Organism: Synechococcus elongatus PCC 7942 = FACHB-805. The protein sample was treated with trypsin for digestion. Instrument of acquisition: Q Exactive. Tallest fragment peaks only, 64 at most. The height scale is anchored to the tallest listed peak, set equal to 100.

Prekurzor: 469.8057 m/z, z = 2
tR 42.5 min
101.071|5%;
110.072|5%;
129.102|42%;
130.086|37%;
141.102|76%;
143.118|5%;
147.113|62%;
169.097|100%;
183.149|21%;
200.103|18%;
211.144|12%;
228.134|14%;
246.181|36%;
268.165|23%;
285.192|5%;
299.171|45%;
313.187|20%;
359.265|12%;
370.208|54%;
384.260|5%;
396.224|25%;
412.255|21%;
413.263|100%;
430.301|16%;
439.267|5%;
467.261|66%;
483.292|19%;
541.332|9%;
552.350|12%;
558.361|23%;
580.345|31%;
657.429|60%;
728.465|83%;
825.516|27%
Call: IPAVQAIVK - 99%
Formula: C44H79N11O11
Theoretical neutral mass: 937.5961 Da
Matched intensity: 96%
Bonds covered: 8 of 8
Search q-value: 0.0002
Measured neutral mass: 937.597 Da
Fragment annotation:
101.071|5% "Imm-Q";
110.072|5% "?";
129.102|42% "y1-H2O";
130.086|37% "y1-NH3";
141.102|76% "internal PA-CO";
143.118|5% "?";
147.113|62% "y1";
169.097|100% "internal PA";
183.149|21% "a2";
200.103|18% "internal QA";
211.144|12% "b2";
228.134|14% "internal VQ";
246.181|36% "y2";
268.165|23% "internal PAV";
285.192|5% "?";
299.171|45% "internal AVQ";
313.187|20% "internal QAI";
359.265|12% "y3";
370.208|54% "internal AVQA";
384.260|5% "?";
396.224|25% "internal PAVQ";
412.255|21% "internal VQAI";
413.263|100% "y8++";
430.301|16% "y4";
439.267|5% "?";
467.261|66% "internal PAVQA";
483.292|19% "?";
541.332|9% "y5-NH3";
552.350|12% "a6";
558.361|23% "y5";
580.345|31% "b6";
657.429|60% "y6";
728.465|83% "y7";
825.516|27% "y8"